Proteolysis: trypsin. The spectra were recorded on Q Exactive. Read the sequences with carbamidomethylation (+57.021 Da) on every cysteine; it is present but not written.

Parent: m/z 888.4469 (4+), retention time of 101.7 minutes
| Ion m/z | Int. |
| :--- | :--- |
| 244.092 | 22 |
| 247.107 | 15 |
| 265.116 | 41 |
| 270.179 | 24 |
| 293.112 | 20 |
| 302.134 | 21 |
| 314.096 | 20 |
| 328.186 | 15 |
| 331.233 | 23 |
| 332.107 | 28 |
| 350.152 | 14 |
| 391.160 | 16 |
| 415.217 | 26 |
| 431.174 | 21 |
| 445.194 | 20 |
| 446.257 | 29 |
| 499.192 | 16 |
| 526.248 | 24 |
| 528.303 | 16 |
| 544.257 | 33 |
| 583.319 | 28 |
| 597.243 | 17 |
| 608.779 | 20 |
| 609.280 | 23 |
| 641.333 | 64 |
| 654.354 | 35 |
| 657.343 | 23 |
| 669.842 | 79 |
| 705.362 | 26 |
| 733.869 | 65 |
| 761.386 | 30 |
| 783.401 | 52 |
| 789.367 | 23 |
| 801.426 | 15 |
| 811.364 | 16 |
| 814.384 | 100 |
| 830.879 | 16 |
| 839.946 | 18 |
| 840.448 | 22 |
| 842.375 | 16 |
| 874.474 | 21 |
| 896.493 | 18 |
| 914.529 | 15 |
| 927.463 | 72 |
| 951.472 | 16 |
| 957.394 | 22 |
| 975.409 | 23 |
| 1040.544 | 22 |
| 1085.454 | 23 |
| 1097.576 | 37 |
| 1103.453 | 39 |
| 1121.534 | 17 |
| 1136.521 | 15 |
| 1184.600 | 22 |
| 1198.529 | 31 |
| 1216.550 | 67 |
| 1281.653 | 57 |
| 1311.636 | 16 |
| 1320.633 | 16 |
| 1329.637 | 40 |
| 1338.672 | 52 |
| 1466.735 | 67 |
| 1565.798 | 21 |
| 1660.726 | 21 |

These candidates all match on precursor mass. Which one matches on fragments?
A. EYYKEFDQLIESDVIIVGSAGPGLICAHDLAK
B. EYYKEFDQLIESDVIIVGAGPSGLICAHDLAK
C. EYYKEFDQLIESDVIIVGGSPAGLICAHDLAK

Candidate B.

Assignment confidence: secure, 99%
Fragment ions:
- y3+, 331.233
- y4+, 446.257
- y5+, 583.319
- y6+, 654.354
- y7+, 814.384
- y8+, 927.463
- y9+, 1040.544
- y10+, 1097.576
- y11+, 1184.600
- y12+, 1281.653
- y12++, 641.333
- y13+, 1338.672
- y13++, 669.842
- y14++, 705.362
- y15+, 1466.735
- y15++, 733.869
- y16+, 1565.798
- y16++, 783.401
- y17++, 839.946
- y18++, 896.493
- b2+, 293.112
- b7+, 975.409
- b8+, 1103.453
- b9+, 1216.550
- b9++, 608.779
- b10+, 1329.637
- b13+, 1660.726
- b13++, 830.879
- b6-H2O+, 842.375
- b7-H2O+, 957.394
- b8-H2O+, 1085.454
- b9-H2O+, 1198.529
- b10-H2O+, 1311.636
- a2+, 265.116
- internal DQ, 244.092
- internal IVG, 270.179
- internal SDV, 302.134
- internal ESD-H2O, 314.096
- internal DVI, 328.186
- internal ESD, 332.107
- internal FDQ, 391.160
- internal SDVI, 415.217
- internal ESDV, 431.174
- internal IESD, 445.194
- b9++ iso1, 609.280
- y17++ iso1, 840.448